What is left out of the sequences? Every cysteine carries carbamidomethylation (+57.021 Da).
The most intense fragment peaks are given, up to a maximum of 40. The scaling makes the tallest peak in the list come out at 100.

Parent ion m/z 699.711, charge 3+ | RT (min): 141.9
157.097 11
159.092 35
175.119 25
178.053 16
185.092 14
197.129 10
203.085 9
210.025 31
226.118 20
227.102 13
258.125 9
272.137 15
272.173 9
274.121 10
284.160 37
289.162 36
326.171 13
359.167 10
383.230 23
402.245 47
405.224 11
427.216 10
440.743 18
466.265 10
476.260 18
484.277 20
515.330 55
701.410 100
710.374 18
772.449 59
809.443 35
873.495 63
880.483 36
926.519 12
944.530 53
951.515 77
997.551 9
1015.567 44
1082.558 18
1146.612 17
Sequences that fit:
1) SPVVTPEVAAMAATAWLLNR | confident, 99%
Modified residues: none; Monoisotopic mass: 2096.1088 Da; Share of listed intensity explained: 88%; Cleavages seen: 17 of 19; Taxon: Leishmania tarentolae; Stretches of unproven order: S1-P2, P6-E7
Annotation:
157.097 11 a2
159.092 35 immonium W
175.119 25 y1
178.053 16 ?
185.092 14 b2
197.129 10 int PV
203.085 9 int AM
210.025 31 ?
226.118 20 ?
227.102 13 int PE
258.125 9 int AW
272.137 15 y2-NH3
272.173 9 ?
274.121 10 int AAM
284.160 37 b3
289.162 36 y2
326.171 13 int PEV
359.167 10 ?
383.230 23 b4
402.245 47 y3
405.224 11 ?
427.216 10 int VTPE
440.743 18 ?
466.265 10 b5-H2O
476.260 18 ?
484.277 20 b5
515.330 55 y4
701.410 100 y5
710.374 18 b7
772.449 59 y6
809.443 35 b8
873.495 63 y7
880.483 36 b9
926.519 12 y8-H2O
944.530 53 y8
951.515 77 b10
997.551 9 y9-H2O
1015.567 44 y9
1082.558 18 b11
1146.612 17 y10

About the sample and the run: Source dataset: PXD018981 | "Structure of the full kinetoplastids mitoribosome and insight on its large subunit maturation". The study covers Leishmania tarentolae and Trypanosoma cruzi cruzi. The proteins underwent trypsin digestion. Instrument: Q Exactive; fragmentation: HCD.